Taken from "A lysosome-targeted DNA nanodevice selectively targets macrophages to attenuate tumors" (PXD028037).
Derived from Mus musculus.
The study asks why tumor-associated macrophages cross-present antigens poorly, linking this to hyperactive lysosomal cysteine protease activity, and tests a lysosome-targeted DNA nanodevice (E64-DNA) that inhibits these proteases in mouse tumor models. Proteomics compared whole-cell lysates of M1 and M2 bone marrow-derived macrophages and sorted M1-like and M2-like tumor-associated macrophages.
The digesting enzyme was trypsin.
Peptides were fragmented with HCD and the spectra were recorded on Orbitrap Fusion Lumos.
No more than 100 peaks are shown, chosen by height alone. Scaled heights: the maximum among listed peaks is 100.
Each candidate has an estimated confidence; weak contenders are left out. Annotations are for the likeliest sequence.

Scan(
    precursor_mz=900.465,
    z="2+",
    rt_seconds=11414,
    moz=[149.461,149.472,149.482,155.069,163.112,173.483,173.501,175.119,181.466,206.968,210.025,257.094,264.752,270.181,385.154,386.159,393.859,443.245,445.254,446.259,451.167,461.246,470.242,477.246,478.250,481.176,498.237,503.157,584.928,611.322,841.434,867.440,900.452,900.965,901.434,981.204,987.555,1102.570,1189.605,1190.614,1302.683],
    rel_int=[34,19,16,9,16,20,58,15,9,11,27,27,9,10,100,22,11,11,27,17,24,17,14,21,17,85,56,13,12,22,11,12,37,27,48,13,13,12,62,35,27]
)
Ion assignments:
ion	m/z
y1 +R	175.119
y8	987.555
y9 +D	1102.570
y10 +S	1189.605
y11 +L	1302.683
b2 +C(+39.99)L	257.094
b3 +Q	385.154
b4 +L	498.237
b5 +L	611.322
a4	470.242
b3 iso1	386.159
y10 iso1	1190.614
Match: C(+39.99)LQLLSDLEELEAKR
P(correct): 75%
Other contenders: none found